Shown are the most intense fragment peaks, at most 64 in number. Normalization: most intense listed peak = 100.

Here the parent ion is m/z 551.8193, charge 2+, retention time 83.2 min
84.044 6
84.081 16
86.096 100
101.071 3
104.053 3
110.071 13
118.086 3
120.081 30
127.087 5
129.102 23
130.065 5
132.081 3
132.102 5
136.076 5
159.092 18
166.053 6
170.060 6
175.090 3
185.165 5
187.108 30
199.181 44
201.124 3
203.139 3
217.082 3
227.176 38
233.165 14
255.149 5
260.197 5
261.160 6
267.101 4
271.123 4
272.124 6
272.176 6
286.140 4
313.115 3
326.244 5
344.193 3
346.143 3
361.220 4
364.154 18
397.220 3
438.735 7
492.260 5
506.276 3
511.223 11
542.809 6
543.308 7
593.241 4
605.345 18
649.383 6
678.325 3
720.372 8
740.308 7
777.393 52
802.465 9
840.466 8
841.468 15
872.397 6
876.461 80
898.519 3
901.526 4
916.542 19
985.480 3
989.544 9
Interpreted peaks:
| m/z | ion |
|---|---|
| 118.086 | y_1 |
| 361.220 | y_3 |
| 492.260 | y_4 |
| 605.345 | y_5 |
| 720.372 | y_6 |
| 777.393 | y_7 |
| 876.461 | y_8 |
| 438.735 | y_8(2+) |
| 989.544 | y_9 |
| 227.176 | b_2 |
| 326.244 | b_3 |
| 898.519 | b_8 |
| 187.108 | y_2-H2O |
| 344.193 | y_3-NH3 |
| 199.181 | a_2 |
| 542.809 | precursor-H2O(2+) |
| 543.308 | precursor-NH3(2+) |
| 272.124 | int(VGD) |
| 286.140 | int(GDL) |
| 86.096 | immonium L/I |
| 104.053 | immonium M |
Possible sequences:
1. ILVGDLMRSV, 0.99
Formula: C48H87N13O14S
Monoisotopic mass: 1101.6216 Da
Precursor mass error: +2.2 ppm
Intensity explained: 57%
Bonds covered: 9 of 9
From protein: DNA damage-binding protein 1 (DDB1, Q16531)
Location: 921-930
Taxon: Homo sapiens
Order not fixed by the main ion series: none

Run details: Species of origin: Homo sapiens. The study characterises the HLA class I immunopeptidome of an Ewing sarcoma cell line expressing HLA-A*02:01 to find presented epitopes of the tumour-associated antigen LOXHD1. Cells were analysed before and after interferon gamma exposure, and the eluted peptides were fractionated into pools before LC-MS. Sample conditions: run type: fraction series; strain: SK-N-MC expressing HLA-A*02:01; material: cells; health: Ewing sarcoma; treatment: interferon gamma; dose: 100 IU/mL; time: 24 h; extract: HLA class I peptides (bb7.2 immunoprecipitation); fraction: 10. The peptides were not produced by a protease digestion step. Mass spectrometer Orbitrap Fusion, fragmentation HCD.